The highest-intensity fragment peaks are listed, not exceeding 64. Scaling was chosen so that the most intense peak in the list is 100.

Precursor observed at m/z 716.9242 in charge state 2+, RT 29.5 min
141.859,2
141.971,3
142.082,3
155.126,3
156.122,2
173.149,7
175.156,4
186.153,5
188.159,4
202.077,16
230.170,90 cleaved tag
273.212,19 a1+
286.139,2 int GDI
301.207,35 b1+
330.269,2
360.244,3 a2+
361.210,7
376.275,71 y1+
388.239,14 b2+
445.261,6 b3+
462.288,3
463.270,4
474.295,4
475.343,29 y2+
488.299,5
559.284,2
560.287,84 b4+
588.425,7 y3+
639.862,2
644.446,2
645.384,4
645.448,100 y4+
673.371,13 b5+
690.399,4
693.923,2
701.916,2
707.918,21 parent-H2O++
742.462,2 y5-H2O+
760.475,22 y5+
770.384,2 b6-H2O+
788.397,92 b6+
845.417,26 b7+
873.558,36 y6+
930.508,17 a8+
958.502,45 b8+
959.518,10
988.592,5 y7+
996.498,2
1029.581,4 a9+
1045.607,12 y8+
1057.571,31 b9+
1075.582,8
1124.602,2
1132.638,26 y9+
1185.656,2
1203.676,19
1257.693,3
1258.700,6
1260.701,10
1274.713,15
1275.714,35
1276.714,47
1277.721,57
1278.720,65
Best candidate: [+229.1629]-ASGDIDGLVK[+229.1629] [0.99]
PTMs: a TMT 6/10/11-plex tag on the N-terminus and a TMT 6/10/11-plex tag on K10 | Mass error: -0.0 ppm | Bond coverage: 9 of 9 | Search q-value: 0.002 | Source protein: Dihydrolipoyl dehydrogenase (lpdA, A0A411DQB5) | Position in protein: 389-398 | Neutral mass: 1431.834 Da

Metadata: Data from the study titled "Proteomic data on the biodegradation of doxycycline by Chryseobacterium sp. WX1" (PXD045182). Organism of origin: Chryseobacterium sp. P567. Proteolysis was carried out with trypsin. Fragment spectra were generated by HCD and measured on Orbitrap Exploris 480.